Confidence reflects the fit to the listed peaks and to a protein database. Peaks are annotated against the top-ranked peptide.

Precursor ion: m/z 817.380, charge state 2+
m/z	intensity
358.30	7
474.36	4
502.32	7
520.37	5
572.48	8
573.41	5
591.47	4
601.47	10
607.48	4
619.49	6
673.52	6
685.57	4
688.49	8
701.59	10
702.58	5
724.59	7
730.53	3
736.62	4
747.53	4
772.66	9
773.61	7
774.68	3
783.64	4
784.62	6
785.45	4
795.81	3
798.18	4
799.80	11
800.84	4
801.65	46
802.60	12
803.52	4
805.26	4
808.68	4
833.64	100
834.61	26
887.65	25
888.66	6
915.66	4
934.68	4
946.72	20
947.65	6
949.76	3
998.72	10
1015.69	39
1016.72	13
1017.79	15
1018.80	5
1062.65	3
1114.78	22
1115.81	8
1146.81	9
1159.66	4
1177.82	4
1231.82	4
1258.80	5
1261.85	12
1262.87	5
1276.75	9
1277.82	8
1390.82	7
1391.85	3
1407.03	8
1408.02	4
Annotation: y3+ +NPK at 358.30; y5+ +DV at 572.48; y6+ +E at 701.59; y7+ +A at 772.66; y8+ +D at 887.65; y9+ +Q at 1015.69; y10+ +V at 1114.78; y11+ +F at 1261.85; y12++ +W at 724.59; b4+ at 520.37; b5+ +V at 619.49; b6+ +Q at 747.53; b9+ +DAE at 1062.65; b10+ +D at 1177.82; b11+ +V at 1276.75; b12+ +N at 1390.82; y9-NH3+ at 998.72; b5-H2O+ at 601.47; b6-NH3+ at 730.53; b8-H2O+ at 915.66; b10-H2O+ at 1159.66; b11-H2O+ at 1258.80; a5+ at 591.47; p-H2O++ at 808.68; y6+ 13C at 702.58; y8+ 13C at 888.66; y9+ 13C at 1016.72; y10+ 13C at 1115.81; y11+ 13C at 1262.87; b11+ 13C at 1277.82; b12+ 13C at 1391.85
Peptide matches:
* EGWFVQDAEDVNPK [0.99]
PTMs: none
Explained intensity: 43%

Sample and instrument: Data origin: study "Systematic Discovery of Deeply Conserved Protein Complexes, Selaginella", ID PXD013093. The sample was sourced from Selaginella moellendorffii. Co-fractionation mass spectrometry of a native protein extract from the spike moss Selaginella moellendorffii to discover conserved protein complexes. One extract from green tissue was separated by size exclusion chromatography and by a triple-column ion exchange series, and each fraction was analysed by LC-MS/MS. Experimental condition: run type: fraction series; material: green tissue; extract: native protein extract, size exclusion chromatography; fraction: SEC fraction 26. The proteins were cleaved with trypsin. The data come from Orbitrap Fusion Lumos. Fragments were measured at unit resolution, so match them within 0.5 m/z.